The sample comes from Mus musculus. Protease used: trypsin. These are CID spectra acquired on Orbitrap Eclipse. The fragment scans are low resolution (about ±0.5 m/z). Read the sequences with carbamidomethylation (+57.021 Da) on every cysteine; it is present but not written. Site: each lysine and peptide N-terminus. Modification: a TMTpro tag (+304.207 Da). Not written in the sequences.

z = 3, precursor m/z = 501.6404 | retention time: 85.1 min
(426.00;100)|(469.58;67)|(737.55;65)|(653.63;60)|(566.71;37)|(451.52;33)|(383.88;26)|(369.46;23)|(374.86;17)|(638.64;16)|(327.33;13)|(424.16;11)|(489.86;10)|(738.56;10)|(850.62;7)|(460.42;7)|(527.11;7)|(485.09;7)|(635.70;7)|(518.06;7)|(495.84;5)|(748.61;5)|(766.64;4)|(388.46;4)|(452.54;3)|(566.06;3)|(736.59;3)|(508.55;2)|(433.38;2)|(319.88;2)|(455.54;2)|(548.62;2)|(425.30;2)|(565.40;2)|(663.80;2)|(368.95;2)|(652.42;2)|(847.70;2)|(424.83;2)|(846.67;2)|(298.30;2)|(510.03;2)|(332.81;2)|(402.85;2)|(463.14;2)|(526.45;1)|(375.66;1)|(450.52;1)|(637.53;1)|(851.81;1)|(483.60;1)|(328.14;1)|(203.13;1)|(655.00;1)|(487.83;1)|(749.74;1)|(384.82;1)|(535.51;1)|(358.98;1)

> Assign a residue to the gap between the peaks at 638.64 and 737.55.
The gap comes to 98.91. The residue that fits is valine (V), residue mass 99.07.

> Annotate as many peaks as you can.
327.33 y3++; 369.46 b4++; 374.86 y4-H2O++; 383.88 y4++; 426.00 b5++; 451.52 y1+; 452.54 y1+ isotope; 518.06 b7-H2O++; 527.11 b7++; 548.62 y2-H2O+; 566.71 y2+; 638.64 b3+; 653.63 y3+; 737.55 b4+; 738.56 b4+ isotope; 748.61 y4-H2O+; 749.74 y4-H2O+ isotope; 766.64 y4+; 850.62 b5+; 851.81 b5+ isotope

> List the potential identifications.
VYAVLSDK, probability 99%

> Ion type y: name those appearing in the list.
y1, y2, y3 and y4.

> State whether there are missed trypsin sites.
No, none.

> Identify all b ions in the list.
b3, b4, b5 and b7.